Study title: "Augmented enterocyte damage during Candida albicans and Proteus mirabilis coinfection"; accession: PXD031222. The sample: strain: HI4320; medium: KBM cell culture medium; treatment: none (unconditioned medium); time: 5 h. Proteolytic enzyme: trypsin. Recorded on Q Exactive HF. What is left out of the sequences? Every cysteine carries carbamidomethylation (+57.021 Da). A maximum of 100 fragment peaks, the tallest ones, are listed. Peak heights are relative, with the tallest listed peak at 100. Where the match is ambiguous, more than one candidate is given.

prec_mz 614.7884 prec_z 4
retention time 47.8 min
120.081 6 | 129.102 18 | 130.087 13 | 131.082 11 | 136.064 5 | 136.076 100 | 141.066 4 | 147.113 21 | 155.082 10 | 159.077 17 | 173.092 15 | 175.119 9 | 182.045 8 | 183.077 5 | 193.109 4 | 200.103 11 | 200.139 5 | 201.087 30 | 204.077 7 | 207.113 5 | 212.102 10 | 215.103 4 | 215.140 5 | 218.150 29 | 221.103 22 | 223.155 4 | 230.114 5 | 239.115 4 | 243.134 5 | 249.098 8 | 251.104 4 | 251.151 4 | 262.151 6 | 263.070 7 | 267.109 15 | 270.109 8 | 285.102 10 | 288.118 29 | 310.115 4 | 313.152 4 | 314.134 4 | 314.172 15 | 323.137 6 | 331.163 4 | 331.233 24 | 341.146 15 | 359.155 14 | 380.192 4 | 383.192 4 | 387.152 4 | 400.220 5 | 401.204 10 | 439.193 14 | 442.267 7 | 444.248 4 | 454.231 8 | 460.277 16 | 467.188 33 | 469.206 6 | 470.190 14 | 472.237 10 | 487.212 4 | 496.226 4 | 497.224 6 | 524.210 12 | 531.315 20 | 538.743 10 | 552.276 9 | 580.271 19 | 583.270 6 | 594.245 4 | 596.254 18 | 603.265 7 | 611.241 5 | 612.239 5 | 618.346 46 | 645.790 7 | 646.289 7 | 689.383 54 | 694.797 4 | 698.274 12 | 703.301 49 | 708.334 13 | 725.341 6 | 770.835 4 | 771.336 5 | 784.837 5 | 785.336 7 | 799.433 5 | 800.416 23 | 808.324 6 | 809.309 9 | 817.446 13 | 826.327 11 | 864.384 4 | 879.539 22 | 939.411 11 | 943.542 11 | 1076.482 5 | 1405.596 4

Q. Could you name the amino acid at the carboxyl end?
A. Lysine (K).

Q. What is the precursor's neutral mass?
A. By the relation M = (m/z − 1.00728) × 4, M is 2455.124 Da.

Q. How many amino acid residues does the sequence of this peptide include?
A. It has 23 residues.

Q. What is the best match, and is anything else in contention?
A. AEEHIQSSHGDVDYAQASAELAK
Probability: 99%
Competing matches: none in contention

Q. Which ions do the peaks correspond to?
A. 136.076 imm. Y, 689.383 y7, 703.301 b13++, 618.346 y6, 467.188 b4, 201.087 b2, 288.118 int(SAE), 218.150 y2, 331.233 y3, 800.416 y8-NH3, 147.113 y1, 531.315 y5, 580.271 b5, 596.254 b11++, 129.102 y1-H2O, 159.077 int(AS), 460.277 y4, 314.172 int(AEL), 173.092 a2, 267.109 int(EH), 439.193 a4, 359.155 int(ASAE), 130.087 y1-NH3, 817.446 y8, 708.334 b6, 131.082 int(AS-CO), 200.103 int(AQ), 212.102 int(ASA-H2O), 401.204 int(SAEL), 538.743 b10++, 552.276 a5, 249.098 int(EH-H2O), 270.109 int(SAE-H2O), 646.289 b12++ isotope, 785.336 b14++ isotope, 645.790 b12++, 442.267 y4-H2O, 469.206 b13+++, 243.134 int(EL), 230.114 int(ASA), 215.140 int(EL-CO), 183.077 b2-H2O, 784.837 b14++, 200.139 y2-H2O, 400.220 y8-H2O++, 1076.482 b10, 799.433 y8-H2O, 694.797 b13-NH3++, 387.152 int(GDVD), 251.151 int(HI), 223.155 int(HI-CO), 1405.596 b13, 380.192 int(EHI), 215.103 int(DV), 864.384 b8-H2O, 310.115 int(HGD), 141.066 int(AS-H2O), 239.115 int(EH-CO)